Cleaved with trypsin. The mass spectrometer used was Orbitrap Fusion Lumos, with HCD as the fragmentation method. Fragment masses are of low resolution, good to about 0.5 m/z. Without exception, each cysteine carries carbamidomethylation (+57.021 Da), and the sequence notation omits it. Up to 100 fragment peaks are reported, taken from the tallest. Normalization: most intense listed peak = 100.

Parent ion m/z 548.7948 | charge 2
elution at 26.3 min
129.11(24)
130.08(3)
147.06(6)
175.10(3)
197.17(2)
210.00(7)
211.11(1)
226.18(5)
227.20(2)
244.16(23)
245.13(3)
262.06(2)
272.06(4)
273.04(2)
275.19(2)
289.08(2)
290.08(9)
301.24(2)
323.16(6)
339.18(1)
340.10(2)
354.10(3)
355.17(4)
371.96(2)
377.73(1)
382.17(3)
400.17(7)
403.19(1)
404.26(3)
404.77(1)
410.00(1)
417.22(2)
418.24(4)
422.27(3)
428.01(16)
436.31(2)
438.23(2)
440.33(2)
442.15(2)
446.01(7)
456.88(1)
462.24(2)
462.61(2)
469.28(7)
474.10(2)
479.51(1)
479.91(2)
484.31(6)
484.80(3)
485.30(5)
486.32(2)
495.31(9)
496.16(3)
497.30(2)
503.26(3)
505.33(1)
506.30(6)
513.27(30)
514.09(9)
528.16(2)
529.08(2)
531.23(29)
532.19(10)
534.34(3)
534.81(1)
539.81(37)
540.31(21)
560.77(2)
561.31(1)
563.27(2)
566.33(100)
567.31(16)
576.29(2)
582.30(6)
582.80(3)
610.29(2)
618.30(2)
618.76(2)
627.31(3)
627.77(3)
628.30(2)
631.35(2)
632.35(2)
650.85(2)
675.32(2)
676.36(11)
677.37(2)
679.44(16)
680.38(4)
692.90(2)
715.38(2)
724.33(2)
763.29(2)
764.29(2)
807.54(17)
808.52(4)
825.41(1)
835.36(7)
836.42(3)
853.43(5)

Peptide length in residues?
Its length is 9 residues.

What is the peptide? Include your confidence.
ECKLPPQPK, near certain, 99%

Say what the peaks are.
y1-H2O at 129.11 | y1 at 147.06 | y2-H2O at 226.18 | y2 at 244.16 | a2 at 262.06 | b2-H2O at 272.06 | b2 at 290.08 | y3-NH3 at 355.17 | b3-H2O at 400.17 | b3 at 418.24 | y4 at 469.28 | a4 at 503.26 | b4-H2O at 513.27 | b4-H2O M+1 at 514.09 | b4 at 531.23 | b4 M+1 at 532.19 | precursor-H2O²⁺ at 539.81 | y5 at 566.33 | y5 M+1 at 567.31 | b5-H2O at 610.29 | y6 at 679.44 | y6 M+1 at 680.38 | y7 at 807.54 | y7 M+1 at 808.52 | b7-H2O at 835.36 | b7 at 853.43

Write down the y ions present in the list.
y1, y2, y4, y5, y6 and y7.